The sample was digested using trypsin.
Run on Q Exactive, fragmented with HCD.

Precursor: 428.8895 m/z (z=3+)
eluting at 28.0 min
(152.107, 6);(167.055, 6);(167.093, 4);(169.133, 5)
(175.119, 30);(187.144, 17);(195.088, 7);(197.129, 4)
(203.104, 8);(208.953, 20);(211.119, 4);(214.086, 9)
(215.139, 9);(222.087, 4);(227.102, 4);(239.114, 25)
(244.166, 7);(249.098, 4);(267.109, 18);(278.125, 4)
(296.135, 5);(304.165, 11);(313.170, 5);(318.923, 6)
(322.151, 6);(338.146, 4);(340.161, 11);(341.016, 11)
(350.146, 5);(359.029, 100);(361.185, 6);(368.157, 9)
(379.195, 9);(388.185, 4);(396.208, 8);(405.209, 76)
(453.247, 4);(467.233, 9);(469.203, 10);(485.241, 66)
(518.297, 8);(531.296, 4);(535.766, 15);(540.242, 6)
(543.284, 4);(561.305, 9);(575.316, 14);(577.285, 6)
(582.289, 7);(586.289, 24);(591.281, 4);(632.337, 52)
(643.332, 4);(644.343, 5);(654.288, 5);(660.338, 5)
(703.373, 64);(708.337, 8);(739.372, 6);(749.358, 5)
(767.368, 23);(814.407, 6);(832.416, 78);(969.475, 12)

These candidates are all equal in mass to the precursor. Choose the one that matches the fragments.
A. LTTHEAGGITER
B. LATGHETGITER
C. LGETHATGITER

A

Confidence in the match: 99%
Identified fragments: 175.12 is y1 | 187.14 is a2 | 197.13 is b2-H2O | 203.10 is TT internal | 211.12 is TH-CO internal | 215.14 is b2 | 239.11 is TH internal | 249.10 is HE-H2O internal | 267.11 is HE internal | 304.17 is y2 | 322.15 is TTH-H2O internal | 338.15 is HEA internal | 340.16 is TTH internal | 350.15 is THE-H2O internal | 368.16 is THE internal | 388.19 is y3-NH3 | 405.21 is y3 | 453.25 is b4 | 469.20 is TTHE internal | 485.24 is y9²⁺ | 518.30 is y4 | 535.77 is y10²⁺ | 575.32 is y5 | 577.29 is y11-H2O²⁺ | 582.29 is b5 | 586.29 is y11²⁺ | 632.34 is y6 | 703.37 is y7 | 739.37 is a8 | 749.36 is b8-H2O | 767.37 is b8 | 814.41 is y8-H2O | 832.42 is y8 | 969.48 is y9